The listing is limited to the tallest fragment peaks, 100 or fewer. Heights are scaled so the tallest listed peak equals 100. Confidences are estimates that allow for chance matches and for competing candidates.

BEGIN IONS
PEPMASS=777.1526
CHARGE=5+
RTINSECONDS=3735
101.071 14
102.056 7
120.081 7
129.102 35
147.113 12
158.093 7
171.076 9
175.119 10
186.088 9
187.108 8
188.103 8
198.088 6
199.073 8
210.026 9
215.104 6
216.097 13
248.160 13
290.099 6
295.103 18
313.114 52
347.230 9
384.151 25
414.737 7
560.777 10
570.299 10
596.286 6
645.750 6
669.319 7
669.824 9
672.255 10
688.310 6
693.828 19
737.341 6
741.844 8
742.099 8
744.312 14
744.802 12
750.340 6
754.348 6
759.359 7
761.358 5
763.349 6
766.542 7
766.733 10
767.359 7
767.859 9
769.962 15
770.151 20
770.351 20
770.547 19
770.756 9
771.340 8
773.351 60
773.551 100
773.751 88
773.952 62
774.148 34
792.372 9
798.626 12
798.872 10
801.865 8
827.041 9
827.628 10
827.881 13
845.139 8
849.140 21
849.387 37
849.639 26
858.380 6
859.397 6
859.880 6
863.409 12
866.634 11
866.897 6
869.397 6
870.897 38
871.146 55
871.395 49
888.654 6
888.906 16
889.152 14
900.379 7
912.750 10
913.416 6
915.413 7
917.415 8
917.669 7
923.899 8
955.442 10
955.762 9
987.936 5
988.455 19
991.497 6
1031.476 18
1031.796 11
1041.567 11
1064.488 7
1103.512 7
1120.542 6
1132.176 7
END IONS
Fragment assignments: 101.071: a1 | 102.056: immonium E | 129.102: y1-H2O | 147.113: y1 | 188.103: a2 | 198.088: b2-H2O | 199.073: b2-NH3 | 216.097: b2 | 248.160: y2 | 290.099: int. SSD | 313.114: b3-NH3 | 347.230: y3 | 384.151: b4-NH3 | 560.777: y10++ | 672.255: b7-H2O | 688.310: y6-NH3 | 693.828: y12++ | 773.351: precursor-H2O^5 | 773.551: precursor-NH3^5 | 773.751: precursor-NH3^5 13C | 773.952: precursor-NH3^5 13C2 | 774.148: precursor-NH3^5 13C3 | 792.372: y7 | 801.865: y14++ | 863.409: y8 | 869.397: y23+++ | 923.899: y16++ | 955.442: y25+++ | 988.455: y26+++ | 991.497: y9 | 1064.488: y28+++ | 1103.512: y10-NH3 | 1120.542: y10
What it could be:
1. QSNASSDVEVEEKETSVSKEDTDHEEKASNEDVTK isolated at M+1, strong, 90%
Elemental formula: C155H250N44O72
Monoisotopic mass: 3879.7254 Da
Backbone bonds with an ion: 15 of 34
Taxon: Homo sapiens
Residues whose order the peaks leave open: Q1-S2, N3-D7, V8-E9, K13-K19, E20-D21, T22-D23, H24-E25, S29-D32

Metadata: Sample origin: Homo sapiens. Sample conditions: strain: primary erythroid progenitor (CFU-E) cells; material: whole cell lysate; clinical group: healthy donor; treatment: unstimulated, growth factor deprived; method: label-free LC-MS/MS, Q Exactive. Peptides were produced with trypsin as the protease. Fragmentation used: HCD.